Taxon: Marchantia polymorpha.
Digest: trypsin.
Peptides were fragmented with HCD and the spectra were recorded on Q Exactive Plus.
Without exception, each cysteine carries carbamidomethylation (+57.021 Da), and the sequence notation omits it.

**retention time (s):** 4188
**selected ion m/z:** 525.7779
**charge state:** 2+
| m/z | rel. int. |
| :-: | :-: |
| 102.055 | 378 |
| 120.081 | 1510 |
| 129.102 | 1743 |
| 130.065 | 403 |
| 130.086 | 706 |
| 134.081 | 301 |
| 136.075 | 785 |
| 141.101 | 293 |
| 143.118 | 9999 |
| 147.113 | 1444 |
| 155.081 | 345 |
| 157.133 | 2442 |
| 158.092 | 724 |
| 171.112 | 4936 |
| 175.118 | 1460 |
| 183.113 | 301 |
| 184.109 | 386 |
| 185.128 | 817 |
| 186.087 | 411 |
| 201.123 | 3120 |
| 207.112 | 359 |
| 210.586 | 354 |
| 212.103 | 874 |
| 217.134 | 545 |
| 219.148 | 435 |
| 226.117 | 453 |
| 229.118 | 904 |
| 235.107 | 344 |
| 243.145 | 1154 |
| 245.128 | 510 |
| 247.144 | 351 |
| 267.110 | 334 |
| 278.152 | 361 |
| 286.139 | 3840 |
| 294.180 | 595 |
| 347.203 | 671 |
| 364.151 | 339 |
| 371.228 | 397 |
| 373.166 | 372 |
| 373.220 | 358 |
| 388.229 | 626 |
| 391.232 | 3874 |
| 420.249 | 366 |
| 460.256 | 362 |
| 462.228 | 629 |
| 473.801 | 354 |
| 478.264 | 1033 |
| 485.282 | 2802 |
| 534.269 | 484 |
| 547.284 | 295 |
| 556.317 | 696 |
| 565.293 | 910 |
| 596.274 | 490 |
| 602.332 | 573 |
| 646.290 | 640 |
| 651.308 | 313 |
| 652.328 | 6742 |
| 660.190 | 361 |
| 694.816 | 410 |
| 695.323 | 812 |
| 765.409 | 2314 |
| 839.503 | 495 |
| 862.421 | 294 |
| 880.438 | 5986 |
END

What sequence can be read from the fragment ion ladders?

The precursor m/z of 525.7779 at charge 2+ translates to a neutral mass of 1049.541 Da.

In the y series, reading runs from the C-terminus and begins at water plus a proton (19.018):
y1 147.113: +128.095 = K
y2 294.180: +147.067 = F
y3 391.232: +97.052 = P
y4 478.264: +87.032 = S
y5 565.293: +87.029 = S
y6 652.328: +87.035 = S
y7 765.409: +113.081 = L/I
y8 880.438: +115.029 = D
End of the y ladder to MH+: 170.11 = possibly A + V, or G + L/I

Series: b; read from: N-terminus; start: a proton (1.007):
b2 171.112: +170.105 = possibly A + V, or G + L/I
b3 286.139: +115.027 = D

Result: <170.105>DLSSSPFK, incomplete where a mass is shown. Any L could be I.

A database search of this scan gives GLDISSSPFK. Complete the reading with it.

GL accounts for the 170.105 gap (calc. 170.106).
Whole peptide: calculated 1049.539 Da, measured 1049.541.

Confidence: 0.99
Peaks accounted for:
- y1+, 147.113
- y2+, 294.180
- y3+, 391.232
- y4+, 478.264
- y5+, 565.293
- y6+, 652.328
- y7+, 765.409
- y8+, 880.438
- b2+, 171.112
- b3+, 286.139
- y1-H2O+, 129.102
- y1-NH3+, 130.086
- y3-H2O+, 373.220
- y4-H2O+, 460.256
- y5-H2O+, 547.284
- y8-H2O+, 862.421
- a2+, 143.118
- internal IS-H2O, 183.113
- internal IS, 201.123
- internal PF-CO, 217.134
- internal LD, 229.118
- internal PF, 245.128
- F immonium, 120.081